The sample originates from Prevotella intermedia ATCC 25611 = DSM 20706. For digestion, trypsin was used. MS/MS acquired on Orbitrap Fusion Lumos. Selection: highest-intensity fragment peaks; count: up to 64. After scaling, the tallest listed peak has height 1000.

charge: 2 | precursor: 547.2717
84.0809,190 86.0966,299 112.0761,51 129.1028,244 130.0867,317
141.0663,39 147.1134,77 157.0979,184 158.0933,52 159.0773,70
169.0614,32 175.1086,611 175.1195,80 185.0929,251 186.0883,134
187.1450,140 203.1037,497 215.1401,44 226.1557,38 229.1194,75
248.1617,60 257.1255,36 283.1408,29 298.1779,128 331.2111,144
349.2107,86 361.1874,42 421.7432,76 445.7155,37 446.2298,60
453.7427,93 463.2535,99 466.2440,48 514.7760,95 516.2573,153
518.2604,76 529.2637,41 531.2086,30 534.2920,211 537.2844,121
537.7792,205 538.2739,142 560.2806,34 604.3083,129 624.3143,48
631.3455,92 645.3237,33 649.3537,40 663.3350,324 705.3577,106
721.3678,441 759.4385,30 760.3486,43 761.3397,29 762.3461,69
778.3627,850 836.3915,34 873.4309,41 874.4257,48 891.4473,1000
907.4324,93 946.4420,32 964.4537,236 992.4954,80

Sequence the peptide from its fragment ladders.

Converting the precursor at m/z 547.2717 (2+) to neutral mass gives 1092.529 Da.

y series, C-terminal end first, starting from the mass of water plus a proton (19.018):
y1 147.1134: +128.0956 = K
y2 248.1617: +101.0483 = T
y3 349.2107: +101.0490 = T
y4 463.2535: +114.0428 = N
y5 534.2920: +71.0385 = A
y6 663.3350: +129.0430 = E
y7 778.3627: +115.0277 = D
y8 891.4473: +113.0846 = L/I
y9 992.4954: +101.0481 = T
MH+ exceeds the last y ion by 101.04, corresponding to T

The matching peptide is TTLDEANTTK; 1092.530 Da is its calculated mass. Caveat: nothing in these steps tells L from I.

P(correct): 0.99
Fragment matches: 147.1134 is y1 | 248.1617 is y2 | 349.2107 is y3 | 463.2535 is y4 | 534.2920 is y5 | 663.3350 is y6 | 778.3627 is y7 | 891.4473 is y8 | 446.2298 is y8^2+ | 992.4954 is y9 | 203.1037 is b2 | 129.1028 is y1-H2O | 130.0867 is y1-NH3 | 645.3237 is y6-H2O | 760.3486 is y7-H2O | 761.3397 is y7-NH3 | 873.4309 is y8-H2O | 874.4257 is y8-NH3 | 185.0929 is b2-H2O | 298.1779 is b3-H2O | 175.1086 is a2 | 538.2739 is parent-H2O^2+ | 158.0933 is internal AN-CO | 186.0883 is internal AN | 187.1450 is internal TL-CO | 215.1401 is internal TL | 229.1194 is internal LD | 84.0809 is immonium K-NH3 | 86.0966 is immonium L/I